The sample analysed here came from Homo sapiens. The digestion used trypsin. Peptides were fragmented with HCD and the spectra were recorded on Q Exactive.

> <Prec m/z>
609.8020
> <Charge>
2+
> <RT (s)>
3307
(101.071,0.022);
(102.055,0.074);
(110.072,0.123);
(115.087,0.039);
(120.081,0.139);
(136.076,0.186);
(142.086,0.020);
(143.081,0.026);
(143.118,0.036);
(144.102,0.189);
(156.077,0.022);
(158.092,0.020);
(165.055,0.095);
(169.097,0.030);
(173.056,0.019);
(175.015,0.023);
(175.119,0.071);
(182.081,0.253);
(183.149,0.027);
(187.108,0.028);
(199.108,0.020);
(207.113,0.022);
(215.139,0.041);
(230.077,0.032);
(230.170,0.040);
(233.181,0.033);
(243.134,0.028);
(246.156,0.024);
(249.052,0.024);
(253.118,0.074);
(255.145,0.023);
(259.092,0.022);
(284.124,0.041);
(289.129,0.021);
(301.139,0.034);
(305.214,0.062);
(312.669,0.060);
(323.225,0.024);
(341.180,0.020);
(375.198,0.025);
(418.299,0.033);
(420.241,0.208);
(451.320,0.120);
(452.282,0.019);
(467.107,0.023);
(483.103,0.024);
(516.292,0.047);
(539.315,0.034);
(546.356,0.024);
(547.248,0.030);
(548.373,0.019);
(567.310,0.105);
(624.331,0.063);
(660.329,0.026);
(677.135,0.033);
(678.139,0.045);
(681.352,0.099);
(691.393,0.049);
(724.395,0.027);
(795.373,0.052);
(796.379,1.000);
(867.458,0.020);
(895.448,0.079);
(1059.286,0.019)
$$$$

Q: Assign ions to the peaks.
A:
115.087,int. AA-CO
120.081,imm. F
136.076,imm. Y
143.081,int. AA
173.056,int. GD
182.081,y1+
230.077,int. GGD
253.118,y2+
305.214,cleaved tag
420.241,b1+
539.315,a2+
567.310,b2+
624.331,b3+
681.352,b4+
796.379,b5+
867.458,a6+
895.448,b6+

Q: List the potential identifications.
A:
* [TMTpro]-DFGGDVAAY | 99%

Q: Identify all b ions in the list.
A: b1, b2, b3, b4, b5 and b6.

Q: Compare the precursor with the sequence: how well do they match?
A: The error is +0.4 ppm relative to the theoretical m/z of 609.8017.